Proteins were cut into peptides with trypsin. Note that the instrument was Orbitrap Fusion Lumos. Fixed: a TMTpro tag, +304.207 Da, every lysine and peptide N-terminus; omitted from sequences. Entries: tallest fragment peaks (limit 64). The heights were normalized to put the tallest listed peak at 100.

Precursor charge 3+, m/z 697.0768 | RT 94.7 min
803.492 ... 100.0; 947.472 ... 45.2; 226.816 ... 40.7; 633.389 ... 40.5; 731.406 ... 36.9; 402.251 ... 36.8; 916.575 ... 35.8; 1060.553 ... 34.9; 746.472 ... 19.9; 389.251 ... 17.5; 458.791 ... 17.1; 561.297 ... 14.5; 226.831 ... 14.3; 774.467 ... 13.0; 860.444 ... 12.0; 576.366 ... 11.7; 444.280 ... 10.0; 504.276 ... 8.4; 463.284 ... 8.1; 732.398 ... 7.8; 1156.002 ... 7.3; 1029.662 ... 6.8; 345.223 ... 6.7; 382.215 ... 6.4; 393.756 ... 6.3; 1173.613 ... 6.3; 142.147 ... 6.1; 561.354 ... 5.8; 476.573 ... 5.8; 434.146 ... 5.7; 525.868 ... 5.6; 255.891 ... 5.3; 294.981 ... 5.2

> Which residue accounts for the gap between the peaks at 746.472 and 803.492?
The residue matching the gap of 57.020 is glycine (G), residue mass 57.021.

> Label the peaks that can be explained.
803.49 is b6, 947.47 is y9, 633.39 is b4, 731.41 is y7, 916.58 is b7, 1060.55 is y10, 746.47 is b5, 389.25 is y3, 561.30 is y5, 860.44 is y8, 576.37 is b3, 504.28 is y4, 463.28 is b2, 1029.66 is b8

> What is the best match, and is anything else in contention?
SAIGLGLLLSEGIGDTLR
Assignment confidence: confident

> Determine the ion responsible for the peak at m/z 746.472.
That's b5 at m/z 746.472, in other words the first 5 residues (SAIGL), charge 1+.

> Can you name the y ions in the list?
y3, y4, y5, y7, y8, y9 and y10.

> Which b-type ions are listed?
b2, b3, b4, b5, b6, b7 and b8.

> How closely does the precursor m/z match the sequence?
The calculated m/z comes out at 697.0778, for an error of -1.4 ppm.